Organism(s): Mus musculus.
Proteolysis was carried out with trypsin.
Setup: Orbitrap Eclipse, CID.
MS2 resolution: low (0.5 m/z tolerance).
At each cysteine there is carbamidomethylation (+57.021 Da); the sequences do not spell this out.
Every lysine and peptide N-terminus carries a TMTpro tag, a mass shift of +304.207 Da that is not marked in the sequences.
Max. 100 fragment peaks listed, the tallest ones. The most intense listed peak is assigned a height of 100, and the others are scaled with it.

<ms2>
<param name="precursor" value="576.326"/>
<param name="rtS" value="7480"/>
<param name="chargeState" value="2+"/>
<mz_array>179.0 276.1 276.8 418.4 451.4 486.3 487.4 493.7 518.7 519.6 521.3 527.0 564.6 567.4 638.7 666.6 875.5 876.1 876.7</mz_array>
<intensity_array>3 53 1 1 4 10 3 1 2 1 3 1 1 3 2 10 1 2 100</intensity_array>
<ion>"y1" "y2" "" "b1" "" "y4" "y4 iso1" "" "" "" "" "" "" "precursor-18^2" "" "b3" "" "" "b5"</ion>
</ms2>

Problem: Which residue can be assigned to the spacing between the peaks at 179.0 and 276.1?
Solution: gap=97.1; residue=proline (P); residue mass=97.1

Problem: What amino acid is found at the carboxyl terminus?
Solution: The residue is cysteine (C).

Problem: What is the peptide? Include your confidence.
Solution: LTFPLPC, confident, 98%

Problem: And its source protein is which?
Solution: DCC-interacting protein 13-alpha (Appl1, Q8K3H0), residues 563 to 569.

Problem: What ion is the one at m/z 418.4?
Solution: That peak, m/z 418.4, is b1: the first residue (L), charge 1+.

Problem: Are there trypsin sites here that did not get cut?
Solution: Zero.

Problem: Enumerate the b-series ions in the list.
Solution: b1, b3 and b5.